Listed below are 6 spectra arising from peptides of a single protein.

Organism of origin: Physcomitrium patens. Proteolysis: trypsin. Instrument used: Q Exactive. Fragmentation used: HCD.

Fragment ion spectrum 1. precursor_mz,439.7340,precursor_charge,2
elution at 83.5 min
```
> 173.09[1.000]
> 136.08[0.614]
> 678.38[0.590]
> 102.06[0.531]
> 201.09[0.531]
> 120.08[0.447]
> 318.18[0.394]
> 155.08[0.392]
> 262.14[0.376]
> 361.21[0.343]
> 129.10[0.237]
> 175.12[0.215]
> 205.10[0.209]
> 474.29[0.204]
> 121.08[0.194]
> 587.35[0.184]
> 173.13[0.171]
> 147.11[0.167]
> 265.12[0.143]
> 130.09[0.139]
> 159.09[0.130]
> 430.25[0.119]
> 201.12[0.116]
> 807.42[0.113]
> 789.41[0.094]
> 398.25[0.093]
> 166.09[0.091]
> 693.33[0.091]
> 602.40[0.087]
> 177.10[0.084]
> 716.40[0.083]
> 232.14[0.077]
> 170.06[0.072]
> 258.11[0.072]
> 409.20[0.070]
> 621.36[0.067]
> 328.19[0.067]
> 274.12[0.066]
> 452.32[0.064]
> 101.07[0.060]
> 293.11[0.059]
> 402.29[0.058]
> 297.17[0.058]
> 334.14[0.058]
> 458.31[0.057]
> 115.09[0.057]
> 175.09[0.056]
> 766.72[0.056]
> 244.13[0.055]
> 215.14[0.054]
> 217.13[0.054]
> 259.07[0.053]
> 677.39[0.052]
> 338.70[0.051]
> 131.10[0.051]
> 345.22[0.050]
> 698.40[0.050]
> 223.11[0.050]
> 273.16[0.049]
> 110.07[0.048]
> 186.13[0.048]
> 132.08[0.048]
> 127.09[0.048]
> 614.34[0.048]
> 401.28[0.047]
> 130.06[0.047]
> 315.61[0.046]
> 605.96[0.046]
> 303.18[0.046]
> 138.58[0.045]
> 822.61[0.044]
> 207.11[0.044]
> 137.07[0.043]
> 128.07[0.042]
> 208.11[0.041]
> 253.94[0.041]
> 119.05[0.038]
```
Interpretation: AEGFLVDK
Confidence in the match: firm
Marked peaks:
102.06 imm(E)
120.08 imm(F)
129.10 y1-H2O
130.09 y1-NH3
147.11 y1
173.09 a2
201.09 b2
244.13 y2-H2O
258.11 b3
262.14 y2
318.18 internal GFL
328.19 internal LVD
334.14 internal EGF
361.21 y3
474.29 y4
621.36 y5
678.38 y6
789.41 y7-H2O
807.42 y7

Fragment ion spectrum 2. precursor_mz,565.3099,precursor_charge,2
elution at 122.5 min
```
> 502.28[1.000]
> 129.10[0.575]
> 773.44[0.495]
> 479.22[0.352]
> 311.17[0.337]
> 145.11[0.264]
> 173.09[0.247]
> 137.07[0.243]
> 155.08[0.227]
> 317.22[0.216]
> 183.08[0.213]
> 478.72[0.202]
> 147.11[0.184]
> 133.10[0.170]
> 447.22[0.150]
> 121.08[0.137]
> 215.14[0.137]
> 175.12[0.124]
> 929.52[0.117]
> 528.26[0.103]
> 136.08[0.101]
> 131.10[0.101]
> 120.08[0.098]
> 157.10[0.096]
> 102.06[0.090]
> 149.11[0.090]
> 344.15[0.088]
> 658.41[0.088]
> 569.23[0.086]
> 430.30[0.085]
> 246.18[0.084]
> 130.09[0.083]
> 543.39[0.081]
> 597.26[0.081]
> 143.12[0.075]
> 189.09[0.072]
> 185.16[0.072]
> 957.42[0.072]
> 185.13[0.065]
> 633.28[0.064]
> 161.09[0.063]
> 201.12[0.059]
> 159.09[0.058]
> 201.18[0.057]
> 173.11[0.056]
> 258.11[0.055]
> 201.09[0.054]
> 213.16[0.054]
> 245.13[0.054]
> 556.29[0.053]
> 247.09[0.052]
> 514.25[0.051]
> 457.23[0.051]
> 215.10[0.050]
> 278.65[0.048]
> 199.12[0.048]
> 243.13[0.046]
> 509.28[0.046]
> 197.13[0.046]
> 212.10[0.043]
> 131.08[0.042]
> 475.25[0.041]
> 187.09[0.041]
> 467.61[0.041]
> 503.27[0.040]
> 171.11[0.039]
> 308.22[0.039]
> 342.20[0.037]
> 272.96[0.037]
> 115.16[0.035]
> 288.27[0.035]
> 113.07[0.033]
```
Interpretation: EAGVDDIIAVK
Confidence in the match: firm
Marked peaks:
102.06 a1
129.10 y1-H2O
130.09 y1-NH3
147.11 y1
173.09 a2
183.08 b2-H2O
201.09 b2
246.18 y2
258.11 b3
317.22 y3
342.20 internal DII
430.30 y4
457.23 internal DDII
543.39 y5
658.41 y6
773.44 y7
929.52 y9

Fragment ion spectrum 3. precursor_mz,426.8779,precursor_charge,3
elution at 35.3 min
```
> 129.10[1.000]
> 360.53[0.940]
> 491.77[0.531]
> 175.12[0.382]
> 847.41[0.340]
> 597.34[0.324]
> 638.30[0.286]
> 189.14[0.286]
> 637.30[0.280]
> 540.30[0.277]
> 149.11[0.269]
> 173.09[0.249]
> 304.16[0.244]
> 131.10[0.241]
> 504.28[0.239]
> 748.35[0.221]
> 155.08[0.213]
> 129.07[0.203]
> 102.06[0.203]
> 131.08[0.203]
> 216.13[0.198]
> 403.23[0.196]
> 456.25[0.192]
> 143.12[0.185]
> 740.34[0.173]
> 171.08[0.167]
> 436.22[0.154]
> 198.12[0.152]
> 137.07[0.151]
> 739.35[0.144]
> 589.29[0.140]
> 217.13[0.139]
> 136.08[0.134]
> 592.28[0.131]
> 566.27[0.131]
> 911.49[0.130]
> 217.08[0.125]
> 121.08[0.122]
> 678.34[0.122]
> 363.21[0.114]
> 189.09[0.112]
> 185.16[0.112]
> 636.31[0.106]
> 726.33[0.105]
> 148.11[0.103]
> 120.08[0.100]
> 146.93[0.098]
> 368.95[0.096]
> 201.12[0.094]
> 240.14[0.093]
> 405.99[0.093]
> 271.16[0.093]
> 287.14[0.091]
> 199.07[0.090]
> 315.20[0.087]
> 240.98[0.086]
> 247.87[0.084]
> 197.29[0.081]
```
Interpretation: TDSKVDETVER
Confidence in the match: firm
Marked peaks:
102.06 imm(E)
175.12 y1
189.09 a2
199.07 b2-H2O
217.08 b2
287.14 y2-NH3
304.16 y2
403.23 y3
504.28 y4
589.29 y10²⁺
748.35 y6
847.41 y7

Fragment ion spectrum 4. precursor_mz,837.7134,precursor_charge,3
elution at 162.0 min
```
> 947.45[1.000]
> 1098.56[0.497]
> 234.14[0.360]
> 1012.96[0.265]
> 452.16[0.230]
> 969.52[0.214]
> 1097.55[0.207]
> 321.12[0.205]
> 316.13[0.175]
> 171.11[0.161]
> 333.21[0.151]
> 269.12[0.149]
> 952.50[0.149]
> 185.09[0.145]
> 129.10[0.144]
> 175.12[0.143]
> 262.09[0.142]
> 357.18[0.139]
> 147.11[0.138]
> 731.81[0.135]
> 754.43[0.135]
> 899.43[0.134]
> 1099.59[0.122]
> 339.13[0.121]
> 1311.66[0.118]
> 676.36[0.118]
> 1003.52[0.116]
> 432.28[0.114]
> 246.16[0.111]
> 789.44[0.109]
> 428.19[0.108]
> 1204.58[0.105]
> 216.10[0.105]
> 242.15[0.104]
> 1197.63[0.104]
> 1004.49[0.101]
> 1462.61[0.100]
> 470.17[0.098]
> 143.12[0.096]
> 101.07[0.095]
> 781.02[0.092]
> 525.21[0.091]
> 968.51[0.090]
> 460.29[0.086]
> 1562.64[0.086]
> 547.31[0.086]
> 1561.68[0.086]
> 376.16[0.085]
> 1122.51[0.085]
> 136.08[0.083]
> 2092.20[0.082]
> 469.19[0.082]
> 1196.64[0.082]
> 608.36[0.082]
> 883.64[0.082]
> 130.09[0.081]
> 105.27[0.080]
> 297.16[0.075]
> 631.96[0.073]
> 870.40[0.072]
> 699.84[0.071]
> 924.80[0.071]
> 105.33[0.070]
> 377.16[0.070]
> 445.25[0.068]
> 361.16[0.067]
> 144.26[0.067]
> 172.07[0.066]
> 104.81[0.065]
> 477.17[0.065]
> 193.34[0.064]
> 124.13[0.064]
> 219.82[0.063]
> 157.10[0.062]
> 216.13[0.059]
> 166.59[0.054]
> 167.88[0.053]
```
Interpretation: NGPSMMPGGTEEAYHYIEDVVSK
Confidence in the match: firm
Marked peaks:
129.10 y1-H2O
130.09 y1-NH3
136.08 imm(Y)
147.11 y1
172.07 b2
216.10 internal GGT
216.13 y2-H2O
234.14 y2
269.12 b3
316.13 internal PSM
333.21 y3
339.13 b4-NH3
432.28 y4
469.19 b5-H2O
470.17 b5-NH3
547.31 y5
676.36 y6
789.44 y7
870.40 y15²⁺
947.45 y17²⁺
952.50 y8
1012.96 y18²⁺

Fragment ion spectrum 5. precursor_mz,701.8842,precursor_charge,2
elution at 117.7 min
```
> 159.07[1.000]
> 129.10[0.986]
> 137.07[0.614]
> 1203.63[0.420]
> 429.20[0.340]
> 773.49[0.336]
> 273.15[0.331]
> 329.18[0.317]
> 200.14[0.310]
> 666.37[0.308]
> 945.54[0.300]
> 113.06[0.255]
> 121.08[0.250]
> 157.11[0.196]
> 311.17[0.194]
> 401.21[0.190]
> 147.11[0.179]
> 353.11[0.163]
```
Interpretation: AKEEGDLPLVGFK
Confidence in the match: firm
Marked peaks:
129.10 y1-H2O
147.11 y1
200.14 b2
311.17 b3-H2O
329.18 b3
666.37 y12²⁺
773.49 y7
945.54 y9
1203.63 y11

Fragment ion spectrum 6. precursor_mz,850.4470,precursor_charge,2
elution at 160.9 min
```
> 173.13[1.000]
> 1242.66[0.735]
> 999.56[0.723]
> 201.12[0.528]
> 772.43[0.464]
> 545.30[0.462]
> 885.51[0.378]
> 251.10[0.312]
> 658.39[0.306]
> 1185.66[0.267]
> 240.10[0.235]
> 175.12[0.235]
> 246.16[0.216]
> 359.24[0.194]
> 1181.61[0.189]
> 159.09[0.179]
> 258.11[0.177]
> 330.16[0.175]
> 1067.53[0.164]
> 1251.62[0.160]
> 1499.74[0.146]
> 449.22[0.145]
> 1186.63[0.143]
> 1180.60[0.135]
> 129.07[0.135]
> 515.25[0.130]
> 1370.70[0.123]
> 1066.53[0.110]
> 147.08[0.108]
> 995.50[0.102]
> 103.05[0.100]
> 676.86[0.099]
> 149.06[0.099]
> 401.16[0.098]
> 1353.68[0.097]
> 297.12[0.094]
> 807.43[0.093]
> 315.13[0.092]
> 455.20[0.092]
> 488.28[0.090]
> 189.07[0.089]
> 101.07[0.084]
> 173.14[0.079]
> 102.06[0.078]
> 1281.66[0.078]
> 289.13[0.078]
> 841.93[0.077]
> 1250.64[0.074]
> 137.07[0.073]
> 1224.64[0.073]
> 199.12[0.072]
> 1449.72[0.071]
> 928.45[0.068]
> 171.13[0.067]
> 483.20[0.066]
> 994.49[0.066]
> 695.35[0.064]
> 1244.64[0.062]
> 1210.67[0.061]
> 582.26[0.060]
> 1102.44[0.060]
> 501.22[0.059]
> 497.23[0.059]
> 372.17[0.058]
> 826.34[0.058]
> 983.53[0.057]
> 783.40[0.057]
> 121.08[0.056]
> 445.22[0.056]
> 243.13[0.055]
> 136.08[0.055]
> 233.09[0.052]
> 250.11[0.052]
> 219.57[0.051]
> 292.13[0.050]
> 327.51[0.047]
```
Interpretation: SIEQGWNLNLGELAR
Confidence in the match: firm
Marked peaks:
101.07 imm(Q)
102.06 imm(E)
159.09 imm(W)
173.13 a2
175.12 y1
201.12 b2
240.10 internal EQ-H2O
246.16 y2
258.11 internal EQ
297.12 internal EQG-H2O
315.13 internal EQG
330.16 b3
359.24 y3
488.28 y4
497.23 b5-H2O
515.25 b5
545.30 y5
658.39 y6
676.86 y12-H2O²⁺
772.43 y7
841.93 parent-NH3²⁺
885.51 y8
928.45 b8
999.56 y9
1224.64 y11-H2O
1242.66 y11
1353.68 y12-NH3
1370.70 y12
1499.74 y13

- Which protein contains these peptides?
  6-phosphogluconate dehydrogenase, decarboxylating (LOC112292009, A9SCV7).

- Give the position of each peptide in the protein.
  TDSKVDETVER (43-53), AKEEGDLPLVGFK (54-66), NGPSMMPGGTEEAYHYIEDVVSK (147-169), AEGFLVDK (256-263), EAGVDDIIAVK (316-326), SIEQGWNLNLGELAR (360-374).

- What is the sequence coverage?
  81 of 500 residues, which is 16%.